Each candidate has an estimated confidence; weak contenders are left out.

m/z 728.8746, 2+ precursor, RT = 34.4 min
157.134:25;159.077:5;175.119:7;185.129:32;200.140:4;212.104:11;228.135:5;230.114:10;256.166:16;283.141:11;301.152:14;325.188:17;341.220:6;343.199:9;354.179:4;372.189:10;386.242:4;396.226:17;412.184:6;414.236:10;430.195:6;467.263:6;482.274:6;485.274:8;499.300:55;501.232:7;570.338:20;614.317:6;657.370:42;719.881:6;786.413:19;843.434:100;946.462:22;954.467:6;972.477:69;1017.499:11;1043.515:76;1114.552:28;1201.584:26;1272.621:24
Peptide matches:
* AIASAAEGESAPQVR | near certain
Calculated monoisotopic mass: 1455.7318 Da
Mass error: +2.0 ppm
Explained intensity: 89%
Precursor neutral mass: 1455.735 Da
Fragment annotation: y8 (843.43) | y10 (1043.52) | y9 (972.48) | y4 (499.30) | y6 (657.37) | b2 (185.13) | y11 (1114.55) | y12 (1201.58) | a2 (157.13) | y13 (1272.62) | y5 (570.34) | y7 (786.41) | b4-18 (325.19) | b5-18 (396.23) | b3 (256.17) | internal-ASAA (301.15) | internal-ASA-18 (212.10) | b5 (414.24) | internal-ASA (230.11) | b4 (343.20) | b6 (485.27) | y1 (175.12) | y9-18 (954.47) | b6-18 (467.26) | b7 (614.32) | y4-17 (482.27) | internal-AS (159.08) | internal-QV (228.14) | a5 (386.24) | internal-QV-28 (200.14)

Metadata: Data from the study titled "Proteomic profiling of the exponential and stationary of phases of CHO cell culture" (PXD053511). Derived from Cricetulus griseus. The sample: strain: CHO-K1GS (non-antibody producing); material: cell pellet; medium: CD FortiCHO with 4 mM L-glutamine; treatment: cycloheximide before harvest; dose: 100 µg/ml for 5 min; time: 96 h (exponential phase). The proteins were cleaved with trypsin. Spectra were recorded on Orbitrap Eclipse using HCD fragmentation.